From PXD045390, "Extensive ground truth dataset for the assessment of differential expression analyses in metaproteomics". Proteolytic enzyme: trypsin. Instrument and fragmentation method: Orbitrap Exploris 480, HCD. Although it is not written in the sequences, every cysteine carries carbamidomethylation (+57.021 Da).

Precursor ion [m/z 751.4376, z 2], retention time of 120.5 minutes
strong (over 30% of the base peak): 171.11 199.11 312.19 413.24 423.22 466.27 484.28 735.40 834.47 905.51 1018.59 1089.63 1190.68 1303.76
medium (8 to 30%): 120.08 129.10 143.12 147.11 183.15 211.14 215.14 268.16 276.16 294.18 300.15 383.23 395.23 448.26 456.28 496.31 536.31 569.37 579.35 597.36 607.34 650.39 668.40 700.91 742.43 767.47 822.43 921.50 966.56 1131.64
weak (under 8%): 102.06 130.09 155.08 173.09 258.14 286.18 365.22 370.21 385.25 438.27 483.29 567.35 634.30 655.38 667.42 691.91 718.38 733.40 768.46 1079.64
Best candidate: TPLTALAVQALFEK
Probability correct: 99%
Close rivals: none
Modified residues: none
Calculated mass: 1500.8552 Da
Precursor mass error: +3.6 ppm
Bond coverage: 13 of 13
Measured neutral mass: 1500.861 Da
Residues the ladder does not order: none
Ion assignments: y1 147.11 | y2 276.16 | y3 423.22 | y4 536.31 | y5 607.34 | y6 735.40 | y7 834.47 | y8 905.51 | y9 1018.59 | y10 1089.63 | y11 1190.68 | y12 1303.76 | y13++ 700.91 | b2 199.11 | b3 312.19 | b4 413.24 | b5 484.28 | b6 597.36 | b7 668.40 | b8 767.47 | b10 966.56 | b11 1079.64 | y1-H2O 129.10 | y1-NH3 130.09 | y2-H2O 258.14 | y6-NH3 718.38 | y13-H2O++ 691.91 | b3-H2O 294.18 | b4-H2O 395.23 | b5-H2O 466.27 | b6-H2O 579.35 | b7-H2O 650.39 | a2 171.11 | a4 385.25 | a5 456.28 | a6 569.37 | p-H2O++ 742.43 | int TA-H2O 155.08 | int TA 173.09 | int PL-CO 183.15 | int PL 211.14 | int LT 215.14 | int LTA-H2O 268.16 | int LTA 286.18 | int AVQA 370.21 | int PLTA 383.23 | int PLTAL 496.31 | int PLTALA 567.35 | Imm-E 102.06 | Imm-F 120.08
Likely co-fragmented peptide: GLEAPIVFLVDGGSK/2 at m/z 751.42, with b3 300.15 | y8 822.43 | y9 921.50 | y11 1131.64